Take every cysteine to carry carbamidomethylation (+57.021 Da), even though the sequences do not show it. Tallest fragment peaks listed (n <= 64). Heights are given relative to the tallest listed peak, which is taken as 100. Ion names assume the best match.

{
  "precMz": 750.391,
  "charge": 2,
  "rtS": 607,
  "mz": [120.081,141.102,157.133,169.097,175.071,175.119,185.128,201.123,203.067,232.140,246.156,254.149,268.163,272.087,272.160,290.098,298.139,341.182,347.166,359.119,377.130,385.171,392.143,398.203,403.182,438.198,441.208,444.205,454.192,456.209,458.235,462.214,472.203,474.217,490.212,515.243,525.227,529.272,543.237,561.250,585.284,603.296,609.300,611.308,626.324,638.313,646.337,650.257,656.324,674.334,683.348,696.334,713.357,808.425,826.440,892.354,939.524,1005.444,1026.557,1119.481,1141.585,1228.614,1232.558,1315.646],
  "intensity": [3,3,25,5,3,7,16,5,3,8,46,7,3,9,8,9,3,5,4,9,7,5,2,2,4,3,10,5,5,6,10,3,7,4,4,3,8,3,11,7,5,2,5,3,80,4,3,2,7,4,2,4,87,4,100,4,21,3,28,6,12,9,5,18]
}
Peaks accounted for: 175.119 -> y1+ +R; 246.156 -> y2+ +A; 458.235 -> y4+ +PD; 529.272 -> y5+ +A; 626.324 -> y6+ +P; 713.357 -> y7+ +S; 826.440 -> y8+ +L; 939.524 -> y9+ +I; 1026.557 -> y10+ +S; 1141.585 -> y11+ +D; 1228.614 -> y12+ +S; 1315.646 -> y13+ +S; 185.128 -> b2+ +AL; 272.160 -> b3+ +S; 474.217 -> b5+ +SD; 561.250 -> b6+ +S; 674.334 -> b7+ +I; 441.208 -> y4-NH3+; 609.300 -> y6-NH3+; 696.334 -> y7-NH3+; 808.425 -> y8-H2O+; 254.149 -> b3-H2O+; 341.182 -> b4-H2O+; 456.209 -> b5-H2O+; 543.237 -> b6-H2O+; 656.324 -> b7-H2O+; 157.133 -> a2+; 646.337 -> a7+; 141.102 -> int PA-CO; 169.097 -> int PA; 175.071 -> int SS; 201.123 -> int LS; 203.067 -> int SD; 272.087 -> int SSD-H2O; 290.098 -> int SSD; 377.130 -> int SSDS; 403.182 -> int LSSD
Peptide: ALSSDSILSPAPDAR - 0.99
Formula: C63H106N18O24
Cleavages seen: 12 of 14
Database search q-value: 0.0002
Observed mass: 1498.767 Da
Order not shown by the fragments: A1-L2, P12-D13

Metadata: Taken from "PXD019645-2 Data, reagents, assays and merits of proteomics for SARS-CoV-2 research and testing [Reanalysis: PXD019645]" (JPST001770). Protease used: trypsin. The mass spectrometer used for acquisition was Orbitrap Fusion Lumos.